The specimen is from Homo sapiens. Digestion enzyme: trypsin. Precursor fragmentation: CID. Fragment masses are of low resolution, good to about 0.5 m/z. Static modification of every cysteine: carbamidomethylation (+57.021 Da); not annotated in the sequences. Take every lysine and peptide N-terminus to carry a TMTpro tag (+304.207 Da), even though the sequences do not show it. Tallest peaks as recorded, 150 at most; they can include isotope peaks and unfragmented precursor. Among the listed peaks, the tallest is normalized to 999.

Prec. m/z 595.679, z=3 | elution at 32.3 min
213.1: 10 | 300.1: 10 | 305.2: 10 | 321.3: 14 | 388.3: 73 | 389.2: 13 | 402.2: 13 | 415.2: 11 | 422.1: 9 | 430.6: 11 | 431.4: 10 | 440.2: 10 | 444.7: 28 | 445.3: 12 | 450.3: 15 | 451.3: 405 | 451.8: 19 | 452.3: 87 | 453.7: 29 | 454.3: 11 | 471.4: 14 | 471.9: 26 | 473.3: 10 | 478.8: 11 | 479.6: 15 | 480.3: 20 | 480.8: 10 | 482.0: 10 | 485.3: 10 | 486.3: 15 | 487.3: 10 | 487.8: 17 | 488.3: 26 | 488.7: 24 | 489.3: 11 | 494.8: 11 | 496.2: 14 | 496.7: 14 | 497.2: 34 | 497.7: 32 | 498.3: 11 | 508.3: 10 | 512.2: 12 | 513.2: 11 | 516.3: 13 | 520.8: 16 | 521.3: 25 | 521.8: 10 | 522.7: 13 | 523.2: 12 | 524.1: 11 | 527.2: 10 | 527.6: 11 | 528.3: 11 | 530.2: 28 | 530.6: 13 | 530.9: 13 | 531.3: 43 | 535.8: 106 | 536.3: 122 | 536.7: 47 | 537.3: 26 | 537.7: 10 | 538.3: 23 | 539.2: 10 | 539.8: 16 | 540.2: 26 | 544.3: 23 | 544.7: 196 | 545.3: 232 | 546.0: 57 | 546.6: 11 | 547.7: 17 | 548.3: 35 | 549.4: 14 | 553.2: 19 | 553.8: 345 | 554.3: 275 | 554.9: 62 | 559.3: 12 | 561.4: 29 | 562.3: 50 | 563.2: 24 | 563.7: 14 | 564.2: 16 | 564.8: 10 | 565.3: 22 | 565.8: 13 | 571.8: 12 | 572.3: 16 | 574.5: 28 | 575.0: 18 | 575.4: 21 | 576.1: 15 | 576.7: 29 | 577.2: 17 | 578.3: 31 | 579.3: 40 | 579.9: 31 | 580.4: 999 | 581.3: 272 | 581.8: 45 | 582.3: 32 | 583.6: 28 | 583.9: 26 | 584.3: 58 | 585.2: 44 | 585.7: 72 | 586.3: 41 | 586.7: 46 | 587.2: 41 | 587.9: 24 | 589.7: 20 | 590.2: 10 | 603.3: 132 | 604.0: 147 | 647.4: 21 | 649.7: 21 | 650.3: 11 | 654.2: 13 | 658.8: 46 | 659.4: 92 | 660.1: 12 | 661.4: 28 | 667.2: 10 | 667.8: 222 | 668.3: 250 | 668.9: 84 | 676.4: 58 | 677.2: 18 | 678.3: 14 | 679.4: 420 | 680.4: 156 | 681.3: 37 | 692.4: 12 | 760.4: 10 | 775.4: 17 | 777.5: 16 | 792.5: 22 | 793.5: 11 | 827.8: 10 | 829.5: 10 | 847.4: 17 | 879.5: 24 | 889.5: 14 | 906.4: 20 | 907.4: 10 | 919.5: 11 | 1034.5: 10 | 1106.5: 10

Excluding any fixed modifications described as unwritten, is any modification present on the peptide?
Yes, specifically oxidation on M1.

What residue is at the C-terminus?
Lysine, i.e. K.

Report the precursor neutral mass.
1784.015 Da, obtained as 3 × (m/z − 1.00728).

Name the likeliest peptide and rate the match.
M[+15.9949]EEIGILVEK
Reliability: secure

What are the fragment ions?
- 451.3: y1
- 580.4: y2
- 679.4: y3
- 792.5: y4
- 553.8: b7++
- 668.3: b9++
- 562.3: y2-H2O
- 661.4: y3-H2O
- 544.7: b7-H2O++
- 603.3: b8++ or y8++
- 563.2: y2-H2O 13C
- 680.4: y3 13C
- 793.5: y4 13C